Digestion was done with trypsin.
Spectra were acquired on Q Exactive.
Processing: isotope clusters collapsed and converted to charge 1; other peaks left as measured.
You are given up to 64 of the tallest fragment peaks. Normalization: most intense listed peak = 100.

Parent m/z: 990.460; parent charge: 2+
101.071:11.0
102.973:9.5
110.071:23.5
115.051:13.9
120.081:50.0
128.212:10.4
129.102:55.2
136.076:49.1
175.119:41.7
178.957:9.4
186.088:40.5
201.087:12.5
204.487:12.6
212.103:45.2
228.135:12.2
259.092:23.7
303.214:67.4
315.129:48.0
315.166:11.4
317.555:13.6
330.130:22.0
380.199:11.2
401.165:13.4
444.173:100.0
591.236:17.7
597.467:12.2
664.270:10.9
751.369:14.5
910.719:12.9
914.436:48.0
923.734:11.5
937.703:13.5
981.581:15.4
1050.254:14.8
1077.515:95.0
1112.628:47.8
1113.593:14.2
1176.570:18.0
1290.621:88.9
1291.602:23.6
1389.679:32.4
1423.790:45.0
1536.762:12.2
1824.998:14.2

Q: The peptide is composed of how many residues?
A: The peptide is 16 residues long.

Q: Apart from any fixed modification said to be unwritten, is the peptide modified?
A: Yes. Reportable: carbamylation on the N-terminus.

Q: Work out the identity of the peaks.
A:
- 115.051: b(1)
- 120.081: immonium F
- 136.076: immonium Y
- 175.119: y(1)
- 186.088: b(2)
- 201.087: int(AE)
- 259.092: int(EE)
- 303.214: y(2)
- 315.129: b(3)
- 330.130: int(AEE)
- 444.173: b(4)
- 591.236: b(5)
- 751.369: y(6)
- 914.436: y(7)
- 1077.515: y(8)
- 1176.570: y(9)
- 1290.621: y(10)
- 1389.679: y(11)
- 1536.762: y(12)

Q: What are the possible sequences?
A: (carb)-AAEEFVNVYYTTMDKR (high, 85%)